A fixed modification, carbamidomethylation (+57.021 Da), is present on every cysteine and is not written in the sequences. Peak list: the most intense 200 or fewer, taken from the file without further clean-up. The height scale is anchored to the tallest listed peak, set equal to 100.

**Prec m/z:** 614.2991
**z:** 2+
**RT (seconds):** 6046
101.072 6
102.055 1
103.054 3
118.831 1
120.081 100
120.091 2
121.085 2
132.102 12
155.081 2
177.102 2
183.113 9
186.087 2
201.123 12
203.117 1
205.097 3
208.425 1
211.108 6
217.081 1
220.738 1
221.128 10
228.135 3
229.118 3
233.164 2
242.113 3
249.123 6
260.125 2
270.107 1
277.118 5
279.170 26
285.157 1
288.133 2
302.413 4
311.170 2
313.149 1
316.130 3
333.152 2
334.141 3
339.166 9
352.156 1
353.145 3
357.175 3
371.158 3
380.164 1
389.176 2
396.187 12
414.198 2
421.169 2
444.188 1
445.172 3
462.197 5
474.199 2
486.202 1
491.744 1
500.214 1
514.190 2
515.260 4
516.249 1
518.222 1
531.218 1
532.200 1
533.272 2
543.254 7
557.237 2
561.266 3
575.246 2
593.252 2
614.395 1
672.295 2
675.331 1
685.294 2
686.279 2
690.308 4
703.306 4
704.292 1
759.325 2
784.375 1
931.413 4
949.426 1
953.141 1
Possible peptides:
  EVQGFESATFL, probability 0.99
Formula: C56H82N12O19; Observed mass: 1226.584 Da; Termini: one end was not made by the enzyme; Stretches of unproven order: E1-V2, S7-T9
Fragment ions: y1 at 132.102, y2 at 279.170, b2 at 229.118, b3 at 357.175, b4 at 414.198, b5 at 561.266, b6 at 690.308, b9 at 949.426, b2-18 at 211.108, b3-18 at 339.166, b4-18 at 396.187, b5-18 at 543.254, b6-18 at 672.295, b7-18 at 759.325, b9-18 at 931.413, a1 at 102.055, a2 at 201.123, a5 at 533.272, int. GF-28 at 177.102, int. QG at 186.087, int. GF at 205.097, int. ES at 217.081, int. TF-28 at 221.128, int. VQ at 228.135, int. SAT-18 at 242.113, int. TF at 249.123, int. SAT at 260.125, int. FE at 277.118, int. VQG at 285.157, int. GFE-18 at 316.130, int. GFE at 334.141, int. GFES at 421.169, int. QGFE at 462.197, imm. Q at 101.072, imm. F at 120.081, imm. F isotope at 121.085

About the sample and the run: Species of origin: Homo sapiens. Experimental condition: material: synovial fluid; clinical group: knee osteoarthritis. Peptides were generated by digestion with trypsin. Instrument: Q Exactive HF-X, HCD.